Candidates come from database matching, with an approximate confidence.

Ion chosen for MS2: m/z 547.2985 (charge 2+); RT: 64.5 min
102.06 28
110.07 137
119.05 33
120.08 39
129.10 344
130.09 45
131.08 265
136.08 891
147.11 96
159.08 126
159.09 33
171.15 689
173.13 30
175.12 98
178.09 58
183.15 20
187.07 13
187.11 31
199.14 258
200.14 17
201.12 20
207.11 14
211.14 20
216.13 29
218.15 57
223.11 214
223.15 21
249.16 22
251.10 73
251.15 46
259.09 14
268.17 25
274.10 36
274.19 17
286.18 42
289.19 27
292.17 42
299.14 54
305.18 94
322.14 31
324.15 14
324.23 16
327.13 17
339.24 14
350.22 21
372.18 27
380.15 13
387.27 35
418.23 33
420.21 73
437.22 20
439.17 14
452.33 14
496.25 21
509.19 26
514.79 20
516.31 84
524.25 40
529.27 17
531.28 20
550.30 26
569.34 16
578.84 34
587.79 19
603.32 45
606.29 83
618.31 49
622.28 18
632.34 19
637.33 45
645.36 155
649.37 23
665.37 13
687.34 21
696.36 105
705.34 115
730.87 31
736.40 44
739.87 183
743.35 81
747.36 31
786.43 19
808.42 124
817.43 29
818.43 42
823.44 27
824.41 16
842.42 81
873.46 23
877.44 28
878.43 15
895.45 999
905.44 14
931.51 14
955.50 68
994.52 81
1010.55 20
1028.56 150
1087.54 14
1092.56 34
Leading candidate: VVSYEEIVR (99%)
Modified residues: none; Molecular formula: C49H80N12O16; Calculated mass: 1092.5815 Da; Precursor mass error: +0.8 ppm; Cleavages seen: 8 of 8; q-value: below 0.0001; Protein match: ATP-dependent translocase ABCB1 (Abcb1a, P21447); Protein positions: 1135-1143; Protein's organism: Mus musculus; Observed mass: 1092.582 Da; Residues whose order the peaks leave open: none
Peak identities: 102.06 -> imm E | 136.08 -> imm Y | 171.15 -> a2 | 175.12 -> y1 | 187.11 -> VS internal | 199.14 -> b2 | 223.11 -> SY-CO internal | 251.10 -> SY internal | 259.09 -> EE internal | 268.17 -> b3-H2O | 274.19 -> y2 | 286.18 -> b3 | 372.18 -> EEI internal | 380.15 -> SYE internal | 387.27 -> y3 | 509.19 -> SYEE internal | 516.31 -> y4 | 645.36 -> y5 | 808.42 -> y6 | 877.44 -> y7-H2O | 878.43 -> y7-NH3 | 895.45 -> y7 | 994.52 -> y8
Another precursor seems to contribute: SAYYKPLLSAEEAAK/3 at m/z 547.62, with 147.11 -> y1 | 159.08 -> b2 | 218.15 -> y2 | 289.19 -> y3 | 322.14 -> b3 | 418.23 -> y4 | 618.31 -> y6 | 705.34 -> y7 | 818.43 -> y8 | 823.44 -> b7 | 931.51 -> y9 | 1028.56 -> y10

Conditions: Organism of origin: Mus musculus. The sample: genotype: wild type; health: healthy. Enzyme used for proteolysis: trypsin. The mass spectrometer used was Q Exactive HF-X, with HCD as the fragmentation method.